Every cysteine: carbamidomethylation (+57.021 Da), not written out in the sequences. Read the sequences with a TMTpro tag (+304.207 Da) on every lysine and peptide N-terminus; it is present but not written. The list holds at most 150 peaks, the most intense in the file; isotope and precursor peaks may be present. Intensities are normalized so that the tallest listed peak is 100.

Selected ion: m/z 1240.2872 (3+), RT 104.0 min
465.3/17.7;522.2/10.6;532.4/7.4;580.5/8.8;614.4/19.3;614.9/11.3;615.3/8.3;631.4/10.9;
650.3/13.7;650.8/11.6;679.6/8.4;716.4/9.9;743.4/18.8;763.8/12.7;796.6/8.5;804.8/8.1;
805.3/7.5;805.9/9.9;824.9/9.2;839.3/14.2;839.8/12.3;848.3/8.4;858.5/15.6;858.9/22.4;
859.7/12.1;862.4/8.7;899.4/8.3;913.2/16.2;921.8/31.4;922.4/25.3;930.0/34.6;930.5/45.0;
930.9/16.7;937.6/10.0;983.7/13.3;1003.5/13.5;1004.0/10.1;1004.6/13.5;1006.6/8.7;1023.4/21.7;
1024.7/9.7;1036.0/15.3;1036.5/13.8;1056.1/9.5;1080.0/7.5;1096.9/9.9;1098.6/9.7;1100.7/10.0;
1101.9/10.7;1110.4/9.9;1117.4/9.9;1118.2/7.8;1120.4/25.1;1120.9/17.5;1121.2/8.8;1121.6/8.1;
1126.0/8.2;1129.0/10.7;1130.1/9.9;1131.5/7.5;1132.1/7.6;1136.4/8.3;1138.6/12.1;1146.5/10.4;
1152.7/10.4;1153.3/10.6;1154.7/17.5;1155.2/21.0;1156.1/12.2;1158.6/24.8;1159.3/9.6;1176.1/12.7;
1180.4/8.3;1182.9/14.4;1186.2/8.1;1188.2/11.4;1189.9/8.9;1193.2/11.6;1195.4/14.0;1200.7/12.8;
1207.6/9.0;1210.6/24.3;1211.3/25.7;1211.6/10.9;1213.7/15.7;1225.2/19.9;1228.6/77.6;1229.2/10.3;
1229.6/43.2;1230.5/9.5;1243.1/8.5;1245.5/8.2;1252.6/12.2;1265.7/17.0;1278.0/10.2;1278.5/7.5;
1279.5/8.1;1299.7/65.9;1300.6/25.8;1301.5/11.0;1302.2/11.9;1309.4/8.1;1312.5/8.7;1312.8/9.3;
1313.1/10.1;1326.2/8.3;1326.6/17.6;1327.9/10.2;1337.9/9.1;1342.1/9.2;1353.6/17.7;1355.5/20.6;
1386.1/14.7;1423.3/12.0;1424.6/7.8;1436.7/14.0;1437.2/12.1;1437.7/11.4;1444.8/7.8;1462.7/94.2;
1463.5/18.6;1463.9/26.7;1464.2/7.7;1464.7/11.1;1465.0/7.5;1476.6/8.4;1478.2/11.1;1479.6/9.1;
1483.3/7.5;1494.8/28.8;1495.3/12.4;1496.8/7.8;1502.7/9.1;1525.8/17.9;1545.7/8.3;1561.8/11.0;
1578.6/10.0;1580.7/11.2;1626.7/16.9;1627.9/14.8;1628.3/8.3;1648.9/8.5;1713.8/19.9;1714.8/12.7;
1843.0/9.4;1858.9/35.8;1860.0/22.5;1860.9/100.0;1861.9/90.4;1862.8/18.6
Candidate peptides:
1. CGPPPPIDNGDTTSFPLSVYAPDSSVEYK	confident
Modifications: only the fixed ones | Theoretical neutral mass: 3717.8369 Da | Backbone bonds with an ion: 17 of 28 | Order not shown by the fragments: C1-G2, P5-D8, G10-D11, P16-L17, D23-V26, Y28-K29
Peak identities: 1860.9 b15; 1462.7 y10; 1861.9 b15 iso1; 1228.6 y8; 1299.7 y9; 930.5 y14++; 1858.9 y14; 921.8 b15-H2O++; 1300.6 y9 iso1; 1210.6 b20++ or y8-H2O; 1860.0 y14 iso1; 1713.8 b14; 614.4 y2; 743.4 y3; 1463.5 y10 iso1; 1525.8 b12; 465.3 b1 or y5++; 1626.7 b13; 1036.0 b17++; 1003.5 y15++; 1714.8 b14 iso1; 1252.6 b9; 1138.6 b8; 1561.8 y11; 522.2 b2; 716.4 b4; 1648.9 y12; 1424.6 b11; 1131.5 y7

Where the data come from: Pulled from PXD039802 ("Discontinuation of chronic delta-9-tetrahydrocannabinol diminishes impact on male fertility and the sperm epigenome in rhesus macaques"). The material is from Macaca mulatta. Digest: trypsin. The instrument used was Orbitrap Fusion. Fragment masses are of low resolution, good to about 0.5 m/z.